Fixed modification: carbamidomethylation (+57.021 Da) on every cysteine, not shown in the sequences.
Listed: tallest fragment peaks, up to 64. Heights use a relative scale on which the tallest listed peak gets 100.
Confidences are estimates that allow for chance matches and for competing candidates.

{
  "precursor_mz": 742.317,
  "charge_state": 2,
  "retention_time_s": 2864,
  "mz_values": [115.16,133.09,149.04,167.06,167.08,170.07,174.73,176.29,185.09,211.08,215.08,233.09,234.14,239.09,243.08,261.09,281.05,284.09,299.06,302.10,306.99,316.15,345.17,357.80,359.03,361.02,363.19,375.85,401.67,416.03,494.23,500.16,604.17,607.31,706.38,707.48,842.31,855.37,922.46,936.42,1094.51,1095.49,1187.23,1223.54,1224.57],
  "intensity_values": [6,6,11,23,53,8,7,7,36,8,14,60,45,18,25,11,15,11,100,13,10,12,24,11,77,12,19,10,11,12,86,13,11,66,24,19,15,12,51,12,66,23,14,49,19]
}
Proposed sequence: EMEGDSEVIMESK
Confidence: confident
Modified residues: none; Molecular formula: C59H98N14O26S2; Species: Homo sapiens
Ions assigned: 233.09 is a2; 234.14 is y2; 243.08 is b2-H2O; 261.09 is b2; 284.09 is internal EGD-H2O; 302.10 is internal EGD; 316.15 is internal SEV; 345.17 is y3-H2O; 363.19 is y3; 494.23 is y4; 607.31 is y5; 706.38 is y6; 922.46 is y8; 1094.51 is y10; 1223.54 is y11

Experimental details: Biological source: Homo sapiens. Spectra were acquired by HCD fragmentation.